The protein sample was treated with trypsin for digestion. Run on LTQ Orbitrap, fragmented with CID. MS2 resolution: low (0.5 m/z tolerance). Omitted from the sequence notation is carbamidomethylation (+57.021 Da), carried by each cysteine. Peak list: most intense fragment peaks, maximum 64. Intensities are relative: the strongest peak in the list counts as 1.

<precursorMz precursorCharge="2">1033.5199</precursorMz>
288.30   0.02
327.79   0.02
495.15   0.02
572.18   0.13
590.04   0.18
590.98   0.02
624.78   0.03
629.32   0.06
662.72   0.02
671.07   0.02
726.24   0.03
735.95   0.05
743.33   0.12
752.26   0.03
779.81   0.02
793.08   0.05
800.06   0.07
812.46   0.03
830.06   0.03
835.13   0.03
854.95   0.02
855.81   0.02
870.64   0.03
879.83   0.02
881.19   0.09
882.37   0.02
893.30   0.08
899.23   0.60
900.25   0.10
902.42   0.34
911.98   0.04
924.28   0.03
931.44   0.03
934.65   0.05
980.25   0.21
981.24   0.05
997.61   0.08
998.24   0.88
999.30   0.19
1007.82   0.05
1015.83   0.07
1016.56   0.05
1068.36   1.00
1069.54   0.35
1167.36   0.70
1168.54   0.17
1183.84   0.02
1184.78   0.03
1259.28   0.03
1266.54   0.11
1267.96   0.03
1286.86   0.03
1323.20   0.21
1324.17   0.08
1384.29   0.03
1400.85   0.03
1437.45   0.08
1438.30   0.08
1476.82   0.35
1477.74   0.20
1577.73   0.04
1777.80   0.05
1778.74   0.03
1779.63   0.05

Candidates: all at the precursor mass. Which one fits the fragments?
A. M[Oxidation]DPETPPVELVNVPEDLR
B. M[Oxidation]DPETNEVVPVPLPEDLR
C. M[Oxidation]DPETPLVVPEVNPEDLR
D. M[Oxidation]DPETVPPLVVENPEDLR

M[Oxidation]DPETPLVVPEVNPEDLR, choice C.

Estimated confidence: almost certain
Annotated peaks:
- b5-H2O, 572.18
- b5, 590.04
- b5 iso1, 590.98
- y11-H2O(2+), 624.78
- y5, 629.32
- y6-NH3, 726.24
- y6, 743.33
- b7, 800.06
- b8-H2O, 881.19
- b8-H2O iso1, 882.37
- y16-H2O(2+), 893.30
- b8, 899.23
- b8 iso1, 900.25
- y16(2+), 902.42
- b9-H2O, 980.25
- b9-H2O iso1, 981.24
- b9, 998.24
- b9 iso1, 999.30
- y9, 1068.36
- y9 iso1, 1069.54
- y10, 1167.36
- y10 iso1, 1168.54
- y11, 1266.54
- b12, 1323.20
- b12 iso1, 1324.17
- b13, 1437.45
- b13 iso1, 1438.30
- y13, 1476.82
- y13 iso1, 1477.74
- y14, 1577.73